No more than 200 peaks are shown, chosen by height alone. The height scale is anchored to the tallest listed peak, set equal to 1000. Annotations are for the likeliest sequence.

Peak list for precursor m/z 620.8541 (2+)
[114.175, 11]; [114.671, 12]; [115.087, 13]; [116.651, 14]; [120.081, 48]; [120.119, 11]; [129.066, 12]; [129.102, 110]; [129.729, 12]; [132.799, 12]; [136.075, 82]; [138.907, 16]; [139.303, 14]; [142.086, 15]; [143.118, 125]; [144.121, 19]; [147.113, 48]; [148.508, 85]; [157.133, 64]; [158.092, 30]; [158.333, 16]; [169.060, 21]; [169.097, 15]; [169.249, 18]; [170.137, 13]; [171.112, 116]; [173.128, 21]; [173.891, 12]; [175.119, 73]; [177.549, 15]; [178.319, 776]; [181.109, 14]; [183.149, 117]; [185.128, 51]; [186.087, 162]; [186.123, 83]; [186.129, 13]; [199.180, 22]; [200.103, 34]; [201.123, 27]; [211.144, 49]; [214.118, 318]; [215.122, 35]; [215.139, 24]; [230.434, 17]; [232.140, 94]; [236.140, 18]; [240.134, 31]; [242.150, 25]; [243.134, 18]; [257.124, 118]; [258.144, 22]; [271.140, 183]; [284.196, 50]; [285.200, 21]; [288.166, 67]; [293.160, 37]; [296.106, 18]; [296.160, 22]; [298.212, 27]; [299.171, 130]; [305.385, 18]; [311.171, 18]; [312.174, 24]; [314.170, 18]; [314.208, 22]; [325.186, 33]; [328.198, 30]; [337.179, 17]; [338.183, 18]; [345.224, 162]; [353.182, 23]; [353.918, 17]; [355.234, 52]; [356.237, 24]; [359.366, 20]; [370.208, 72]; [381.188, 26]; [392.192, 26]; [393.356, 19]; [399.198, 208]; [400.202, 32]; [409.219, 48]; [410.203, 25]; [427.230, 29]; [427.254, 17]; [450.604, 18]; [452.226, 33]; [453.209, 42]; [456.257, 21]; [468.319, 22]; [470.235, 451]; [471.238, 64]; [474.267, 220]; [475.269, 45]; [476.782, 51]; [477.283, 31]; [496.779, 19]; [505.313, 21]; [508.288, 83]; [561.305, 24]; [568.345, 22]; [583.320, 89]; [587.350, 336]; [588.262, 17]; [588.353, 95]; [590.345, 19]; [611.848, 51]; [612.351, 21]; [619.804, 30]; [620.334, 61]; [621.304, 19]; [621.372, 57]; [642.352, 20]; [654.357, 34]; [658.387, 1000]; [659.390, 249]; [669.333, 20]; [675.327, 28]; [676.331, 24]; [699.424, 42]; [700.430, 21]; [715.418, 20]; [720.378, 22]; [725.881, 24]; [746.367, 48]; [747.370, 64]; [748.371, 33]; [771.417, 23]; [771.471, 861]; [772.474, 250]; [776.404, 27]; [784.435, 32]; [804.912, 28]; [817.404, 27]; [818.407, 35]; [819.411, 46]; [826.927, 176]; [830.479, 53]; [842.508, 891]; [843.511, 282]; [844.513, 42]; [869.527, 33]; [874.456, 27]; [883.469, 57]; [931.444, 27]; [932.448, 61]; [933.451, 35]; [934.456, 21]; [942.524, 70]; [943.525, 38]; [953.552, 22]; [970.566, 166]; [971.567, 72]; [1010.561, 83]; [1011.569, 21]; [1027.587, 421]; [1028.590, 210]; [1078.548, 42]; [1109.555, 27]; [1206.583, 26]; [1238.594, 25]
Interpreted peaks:
175.12 y1
232.14 y2
345.22 y3
474.27 y4
587.35 y5
658.39 y6
771.47 y7
842.51 y8
970.57 y9
1027.59 y10
214.12 b2
271.14 b3
399.20 b4
470.24 b5
583.32 b6
654.36 b7
158.09 y1-NH3
328.20 y3-NH3
456.26 y4-H2O
476.78 y9-H2O++
1010.56 y10-NH3
381.19 b4-H2O
452.23 b5-H2O
453.21 b5-NH3
186.12 a2
611.85 precursor-H2O++
143.12 int. IG-CO
157.13 int. AI-CO
171.11 int. IG
185.13 int. AI
186.09 int. GQ
200.10 int. QA
215.14 int. LE-CO
243.13 int. LE
257.12 int. GQA
296.16 int. ALE-H2O
298.21 int. IAL
299.17 int. IGQ
314.17 int. ALE
370.21 int. IGQA
427.25 int. IALE
144.12 int. IG-CO M+1
215.12 b2 M+1
400.20 b4 M+1
471.24 b5 M+1
475.27 y4 M+1
477.28 y9-H2O++ M+1
588.35 y5 M+1
612.35 precursor-H2O++ M+1
659.39 y6 M+1
772.47 y7 M+1
843.51 y8 M+1
844.51 y8 M+2
971.57 y9 M+1
1011.57 y10-NH3 M+1
1028.59 y10 M+1
Putative IDs:
  [+43.0058]-GIGQAIALELGR (prob. 85%)
PTMs: carbamylation on the N-terminus; Elemental formula: C53H93N17O17; Calculated mass: 1239.6935 Da; Observed mass: 1239.694 Da

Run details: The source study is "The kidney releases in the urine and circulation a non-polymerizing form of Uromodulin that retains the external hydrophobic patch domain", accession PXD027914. Conditions of this sample: organism: Homo sapiens; method: Orbitrap Fusion Lumos, trypsin digest, EThcD. The protease here was trypsin. Precursor fragmentation: HCD.